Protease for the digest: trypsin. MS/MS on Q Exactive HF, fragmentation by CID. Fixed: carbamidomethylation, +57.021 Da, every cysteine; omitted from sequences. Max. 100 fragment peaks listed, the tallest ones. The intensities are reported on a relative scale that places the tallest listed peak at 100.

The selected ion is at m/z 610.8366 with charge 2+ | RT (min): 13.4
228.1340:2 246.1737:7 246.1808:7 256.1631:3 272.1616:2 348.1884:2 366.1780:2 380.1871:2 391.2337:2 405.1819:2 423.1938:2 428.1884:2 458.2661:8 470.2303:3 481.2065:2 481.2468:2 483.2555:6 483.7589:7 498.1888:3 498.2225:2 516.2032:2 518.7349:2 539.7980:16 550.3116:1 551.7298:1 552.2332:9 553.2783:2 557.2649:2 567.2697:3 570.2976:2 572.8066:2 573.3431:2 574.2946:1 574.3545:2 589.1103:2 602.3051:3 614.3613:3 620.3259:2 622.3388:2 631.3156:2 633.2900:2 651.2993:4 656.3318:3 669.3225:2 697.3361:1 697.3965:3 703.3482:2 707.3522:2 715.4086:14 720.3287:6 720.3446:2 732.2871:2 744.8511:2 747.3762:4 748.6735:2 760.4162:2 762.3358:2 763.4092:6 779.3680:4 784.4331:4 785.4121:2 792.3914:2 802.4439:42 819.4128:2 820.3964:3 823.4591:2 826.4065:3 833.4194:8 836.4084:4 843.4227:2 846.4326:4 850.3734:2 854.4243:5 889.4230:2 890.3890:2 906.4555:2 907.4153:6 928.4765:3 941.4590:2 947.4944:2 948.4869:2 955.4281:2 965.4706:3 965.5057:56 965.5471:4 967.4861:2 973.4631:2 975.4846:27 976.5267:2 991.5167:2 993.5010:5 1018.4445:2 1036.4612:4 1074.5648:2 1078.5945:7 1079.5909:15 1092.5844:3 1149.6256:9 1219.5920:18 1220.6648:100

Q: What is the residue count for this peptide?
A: Peptide length = 11 residues.

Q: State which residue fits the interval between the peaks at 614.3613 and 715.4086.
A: The spacing of 101.0473 matches threonine (T), whose residue mass is 101.0477.

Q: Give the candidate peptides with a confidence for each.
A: AAIYSTRPDVK (confidence 0.99)

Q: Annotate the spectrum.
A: y(2) 246.18 | y(5) 614.36 | y(6) 715.41 | y(7) 802.44 | y(8) 965.51 | y(8) 2+ 483.26 | y(9) 1078.59 | y(9) 2+ 539.80 | y(10) 1149.63 | b(3) 256.16 | b(7) 763.41 | b(9) 975.48 | b(10) 1074.56 | y(6)-H2O 697.40 | y(7)-H2O 784.43 | y(7)-NH3 785.41 | y(8)-H2O 947.49 | y(8)-NH3 948.49 | p 1220.66 | y(8) 2+ isotope 483.76

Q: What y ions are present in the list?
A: y2, y5, y6, y7, y8, y9 and y10.

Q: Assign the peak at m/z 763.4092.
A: m/z 763.4092 is labelled b(7), which refers to the first 7 residues (AAIYSTR), charge 1+.

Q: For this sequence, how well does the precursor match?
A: The theoretical value, m/z 610.8353, yields a relative error of +2.1 ppm.

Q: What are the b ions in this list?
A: b3, b7, b9 and b10.